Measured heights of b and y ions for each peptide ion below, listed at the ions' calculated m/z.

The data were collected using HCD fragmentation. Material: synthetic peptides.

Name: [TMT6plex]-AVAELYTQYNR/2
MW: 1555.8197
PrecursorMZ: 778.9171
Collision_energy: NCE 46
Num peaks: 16
175.12 36 y1
289.16 6 y2
301.21 69 b1
400.28 41 b2
452.23 7 y3
471.31 40 b3
580.28 4 y4
600.36 100 b4
681.33 4 y5
713.44 33 b5
844.39 3 y6
876.50 8 b6
957.48 5 y7
977.55 1 b7
1086.52 2 y8
1157.56 2 y9

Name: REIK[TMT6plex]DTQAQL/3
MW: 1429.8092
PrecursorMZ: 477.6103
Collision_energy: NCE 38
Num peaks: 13
132.10 20 y1
260.16 3 y2
286.15 4 b2
378.75 21 b4^2
399.24 2 b3
436.26 96 b5^2
486.79 45 b6^2
550.82 100 b7^2
573.34 7 y8^2
586.34 31 b8^2
650.36 14 b9^2
972.57 1 b6
1171.66 1 b8

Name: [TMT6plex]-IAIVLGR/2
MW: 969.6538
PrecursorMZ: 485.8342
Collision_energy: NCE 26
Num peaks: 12
175.12 60 y1
232.14 7 y2
343.25 55 b1
345.22 7 y3
414.29 23 b2
444.29 14 y4
527.38 45 b3
557.38 18 y5
626.44 100 b4
628.41 91 y6
739.53 62 b5
796.55 52 b6

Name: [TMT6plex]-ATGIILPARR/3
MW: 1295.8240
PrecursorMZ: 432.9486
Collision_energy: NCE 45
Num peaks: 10
175.12 50 y1
250.16 9 y4^2
301.21 15 b1
306.70 1 y5^2
402.26 23 y3
459.28 100 b3
499.31 12 y4
572.36 40 b4
612.39 2 y5
685.44 5 b5

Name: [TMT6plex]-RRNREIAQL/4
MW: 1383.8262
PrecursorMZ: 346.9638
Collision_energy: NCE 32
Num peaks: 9
132.10 29 y1
271.51 100 b4^3
314.52 72 b5^3
352.22 60 b6^3
375.90 69 b7^3
406.76 13 b4^2
418.58 41 b8^3
527.83 20 b6^2
563.34 16 b7^2